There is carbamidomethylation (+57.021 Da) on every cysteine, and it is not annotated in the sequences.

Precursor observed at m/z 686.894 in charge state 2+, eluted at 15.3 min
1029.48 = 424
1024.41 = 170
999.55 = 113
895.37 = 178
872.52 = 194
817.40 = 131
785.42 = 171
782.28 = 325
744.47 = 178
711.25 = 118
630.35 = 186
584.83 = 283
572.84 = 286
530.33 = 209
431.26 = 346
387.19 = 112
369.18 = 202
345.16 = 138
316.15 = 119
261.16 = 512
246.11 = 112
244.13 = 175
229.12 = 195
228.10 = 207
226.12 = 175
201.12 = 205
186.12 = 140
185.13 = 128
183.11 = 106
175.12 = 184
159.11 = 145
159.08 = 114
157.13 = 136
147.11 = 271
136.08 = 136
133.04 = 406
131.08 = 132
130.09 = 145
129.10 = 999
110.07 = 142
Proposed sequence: IDSGKQTIVGINK
Chance of being right: 99%
Share of listed intensity explained: 48%; Backbone bonds with an ion: 10 of 12; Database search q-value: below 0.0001
Peak annotations: 129.10 y1-18; 130.09 y1-17; 147.11 y1; 201.12 a2; 229.12 b2; 244.13 y2-17; 261.16 y2; 316.15 b3; 431.26 y4; 530.33 y5; 572.84 y11^2; 630.35 y12^2; 744.47 y7; 872.52 y8; 999.55 b10

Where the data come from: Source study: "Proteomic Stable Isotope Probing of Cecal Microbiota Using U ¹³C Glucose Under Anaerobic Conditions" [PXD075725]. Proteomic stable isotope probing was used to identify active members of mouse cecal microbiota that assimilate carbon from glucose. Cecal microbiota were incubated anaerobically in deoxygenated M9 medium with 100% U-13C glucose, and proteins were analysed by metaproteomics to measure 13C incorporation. Conditions of this sample: organism: mouse cecal microbiota; treatment: 100% U-13C glucose labelling; medium: deoxygenated M9 medium with 0.3 g/L sodium thioglycolate; setting: anaerobic incubation. Proteolysis: trypsin. Fragmentation by HCD; spectra measured on Orbitrap Fusion Lumos.